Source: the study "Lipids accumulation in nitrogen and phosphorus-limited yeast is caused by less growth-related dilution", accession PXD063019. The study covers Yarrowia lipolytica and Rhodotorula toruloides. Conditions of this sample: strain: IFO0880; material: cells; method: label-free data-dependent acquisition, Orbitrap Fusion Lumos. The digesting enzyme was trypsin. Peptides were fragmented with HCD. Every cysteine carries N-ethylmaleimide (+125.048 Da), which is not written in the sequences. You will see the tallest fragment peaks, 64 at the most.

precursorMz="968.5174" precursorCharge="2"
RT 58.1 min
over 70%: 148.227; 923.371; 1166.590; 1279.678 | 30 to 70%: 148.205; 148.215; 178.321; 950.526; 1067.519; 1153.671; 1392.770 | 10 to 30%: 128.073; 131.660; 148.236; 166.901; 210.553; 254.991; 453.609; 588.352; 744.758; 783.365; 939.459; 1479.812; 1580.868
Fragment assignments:
| m/z | ion |
|---|---|
| 783.365 | y7 |
| 939.459 | y8 |
| 1067.519 | y9 |
| 1166.590 | y10 |
| 1279.678 | y11 |
| 1392.770 | y12 |
| 1479.812 | y13 |
| 1580.868 | y14 |
| 1153.671 | b10 |
Proposed sequence: LNQTSIIVQRPGVYYGQ [confident]
PTMs: none
Molecular formula: C87H138N24O26
Monoisotopic mass: 1935.0214 Da
Mass error: -0.6 ppm
Cleavage: one end was not made by the enzyme
Order not fixed by the main ion series: L1-Q3, P11-Q17